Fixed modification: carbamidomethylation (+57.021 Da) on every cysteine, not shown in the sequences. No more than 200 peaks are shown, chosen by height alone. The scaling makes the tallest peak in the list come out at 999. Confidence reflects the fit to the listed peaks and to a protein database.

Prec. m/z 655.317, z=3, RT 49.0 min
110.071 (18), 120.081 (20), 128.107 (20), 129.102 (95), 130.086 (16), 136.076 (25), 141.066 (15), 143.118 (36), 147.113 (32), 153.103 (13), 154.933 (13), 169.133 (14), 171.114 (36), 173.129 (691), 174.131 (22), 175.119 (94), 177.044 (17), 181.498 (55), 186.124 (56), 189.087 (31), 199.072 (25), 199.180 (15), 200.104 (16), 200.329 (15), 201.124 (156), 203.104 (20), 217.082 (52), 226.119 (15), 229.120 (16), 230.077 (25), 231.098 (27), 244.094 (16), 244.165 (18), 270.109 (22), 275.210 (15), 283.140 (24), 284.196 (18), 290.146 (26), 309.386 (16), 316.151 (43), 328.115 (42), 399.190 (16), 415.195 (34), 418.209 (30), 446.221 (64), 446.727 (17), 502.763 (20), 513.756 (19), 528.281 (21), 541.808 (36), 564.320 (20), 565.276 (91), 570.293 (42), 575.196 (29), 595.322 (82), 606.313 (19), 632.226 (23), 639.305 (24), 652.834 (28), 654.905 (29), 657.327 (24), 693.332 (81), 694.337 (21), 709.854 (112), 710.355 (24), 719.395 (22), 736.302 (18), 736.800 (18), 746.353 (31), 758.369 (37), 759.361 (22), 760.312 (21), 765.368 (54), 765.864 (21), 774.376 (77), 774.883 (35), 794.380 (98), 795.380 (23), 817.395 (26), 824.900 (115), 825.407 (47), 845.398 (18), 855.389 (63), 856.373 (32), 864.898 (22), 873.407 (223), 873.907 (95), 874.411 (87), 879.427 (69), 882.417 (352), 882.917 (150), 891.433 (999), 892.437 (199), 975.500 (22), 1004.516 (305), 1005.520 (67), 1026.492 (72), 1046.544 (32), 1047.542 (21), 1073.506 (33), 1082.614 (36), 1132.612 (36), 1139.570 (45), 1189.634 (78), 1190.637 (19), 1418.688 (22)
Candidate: SLDTENDGKLPTQFQDR
Conf.: secure
Mods: none; Molecular formula: C82H130N24O32; Calculated mass: 1962.9283 Da; Bond coverage: 15 of 16; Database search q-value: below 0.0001; Protein: Transmembrane protein (TGME49_289880, S8GHQ1); Location: 1129-1145; Protein's organism: Toxoplasma gondii; Observed mass: 1962.929 Da; Order taken from the database: S1-L2
Marked peaks: 120.081 [immonium F], 173.129 [a2+], 174.131 [a2+ isotope], 175.119 [y1+], 186.124 [int GK], 189.087 [int DT-CO], 199.072 [int DT-H2O], 201.124 [b2+], 203.104 [int TE-CO], 217.082 [int DT], 229.120 [int LD], 230.077 [int ND], 231.098 [int TE], 244.094 [int EN], 283.140 [y4++], 290.146 [y2+], 316.151 [b3+], 399.190 [b4-H2O+], 415.195 [int NDGK], 418.209 [y3+], 446.221 [y7++], 446.727 [y7++ isotope], 502.763 [y8++], 565.276 [y4+], 595.322 [y10++], 652.834 [y11++], 693.332 [y5+], 694.337 [y5+ isotope], 709.854 [y12++], 710.355 [y12++ isotope], 765.368 [b14-NH3++], 765.864 [b14-NH3++ isotope], 774.376 [y13++], 774.883 [y13++ isotope], 794.380 [y6+], 795.380 [y6+ isotope], 824.900 [y14++], 825.407 [y14++ isotope], 882.417 [y15++], 882.917 [y15++ isotope], 891.433 [y7+], 892.437 [y7+ isotope], 1004.516 [y8+], 1005.520 [y8+ isotope], 1073.506 [b10+], 1132.612 [y9+], 1189.634 [y10+], 1190.637 [y10+ isotope]

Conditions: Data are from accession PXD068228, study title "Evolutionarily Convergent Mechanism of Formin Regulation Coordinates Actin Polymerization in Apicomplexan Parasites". Sampled organism(s): Toxoplasma gondii ME49. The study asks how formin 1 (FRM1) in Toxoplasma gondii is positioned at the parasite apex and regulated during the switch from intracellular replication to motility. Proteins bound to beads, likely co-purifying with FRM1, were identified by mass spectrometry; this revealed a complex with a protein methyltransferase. Recorded for this sample: strain: ME49; extract: in-gel tryptic digest. Enzyme used for proteolysis: trypsin. Acquired on Orbitrap Eclipse.